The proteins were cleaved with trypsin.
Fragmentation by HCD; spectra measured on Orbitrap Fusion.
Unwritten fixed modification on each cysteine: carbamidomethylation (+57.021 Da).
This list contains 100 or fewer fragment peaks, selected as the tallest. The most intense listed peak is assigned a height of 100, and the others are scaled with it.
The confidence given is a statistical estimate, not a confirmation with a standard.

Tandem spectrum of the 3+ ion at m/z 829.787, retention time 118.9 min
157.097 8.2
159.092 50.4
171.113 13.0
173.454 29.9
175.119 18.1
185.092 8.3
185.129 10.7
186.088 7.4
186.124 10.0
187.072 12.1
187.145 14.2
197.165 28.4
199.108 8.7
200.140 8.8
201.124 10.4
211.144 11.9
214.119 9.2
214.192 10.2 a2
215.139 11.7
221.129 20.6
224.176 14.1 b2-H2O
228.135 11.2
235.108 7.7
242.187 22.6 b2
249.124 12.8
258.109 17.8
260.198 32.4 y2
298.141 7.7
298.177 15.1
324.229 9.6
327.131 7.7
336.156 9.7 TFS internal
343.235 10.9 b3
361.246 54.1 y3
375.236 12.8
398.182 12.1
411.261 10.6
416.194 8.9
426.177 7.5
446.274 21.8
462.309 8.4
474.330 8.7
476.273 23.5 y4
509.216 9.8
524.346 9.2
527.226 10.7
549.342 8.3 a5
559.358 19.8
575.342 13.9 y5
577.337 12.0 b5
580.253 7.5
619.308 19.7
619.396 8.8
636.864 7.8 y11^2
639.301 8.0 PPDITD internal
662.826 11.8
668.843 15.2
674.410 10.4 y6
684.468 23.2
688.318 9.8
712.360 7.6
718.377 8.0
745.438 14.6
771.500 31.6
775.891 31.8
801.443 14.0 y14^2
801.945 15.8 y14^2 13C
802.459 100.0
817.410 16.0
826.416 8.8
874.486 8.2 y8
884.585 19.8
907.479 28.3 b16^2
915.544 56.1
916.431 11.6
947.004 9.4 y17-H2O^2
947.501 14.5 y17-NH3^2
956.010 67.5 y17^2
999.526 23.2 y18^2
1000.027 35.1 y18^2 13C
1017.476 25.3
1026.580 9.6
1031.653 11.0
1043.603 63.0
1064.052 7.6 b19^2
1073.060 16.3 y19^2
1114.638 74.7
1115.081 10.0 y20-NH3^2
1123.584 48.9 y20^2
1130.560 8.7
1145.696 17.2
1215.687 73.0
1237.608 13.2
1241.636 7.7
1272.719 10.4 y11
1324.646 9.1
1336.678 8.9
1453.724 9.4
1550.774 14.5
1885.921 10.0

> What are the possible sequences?
KITFSPPDITDREIAEVVDTLK (0.98)

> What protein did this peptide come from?
DegT/DnrJ/EryC1/StrS aminotransferase family protein (HMPREF0397_1958, D5RFH3), residues 11 to 32.

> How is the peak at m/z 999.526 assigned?
You are looking at y18^2 at m/z 999.526, which corresponds to the last 18 residues (SPPDITDREIAEVVDTLK), charge 2+.